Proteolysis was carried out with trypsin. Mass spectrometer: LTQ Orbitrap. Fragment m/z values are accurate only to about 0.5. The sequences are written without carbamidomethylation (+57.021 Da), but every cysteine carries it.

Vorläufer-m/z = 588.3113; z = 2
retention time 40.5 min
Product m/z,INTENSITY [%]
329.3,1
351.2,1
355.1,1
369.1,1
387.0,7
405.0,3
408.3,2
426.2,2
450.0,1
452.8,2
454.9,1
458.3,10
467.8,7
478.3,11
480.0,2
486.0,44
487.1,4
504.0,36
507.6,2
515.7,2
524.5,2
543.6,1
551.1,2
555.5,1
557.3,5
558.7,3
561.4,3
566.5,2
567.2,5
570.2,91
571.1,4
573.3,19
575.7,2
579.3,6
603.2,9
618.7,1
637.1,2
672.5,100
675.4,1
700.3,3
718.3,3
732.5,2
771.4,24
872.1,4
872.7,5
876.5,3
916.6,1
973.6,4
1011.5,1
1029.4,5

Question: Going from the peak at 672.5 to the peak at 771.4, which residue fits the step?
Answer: The peaks are 98.9 apart, matching valine (V) with residue mass 99.1.

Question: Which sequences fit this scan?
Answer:
* DSTTVVDPTLK - near certain, 99%

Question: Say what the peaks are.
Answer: 458.3 = y4, 573.3 = y5, 672.5 = y6, 771.4 = y7, 872.7 = y8, 973.6 = y9, 405.0 = b4, 504.0 = b5, 603.2 = b6, 718.3 = b7, 1029.4 = b10, 478.3 = y9-H2O++, 387.0 = b4-H2O, 700.3 = b7-H2O, 579.3 = prec-H2O++

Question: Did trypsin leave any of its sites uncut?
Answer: The peptide contains none.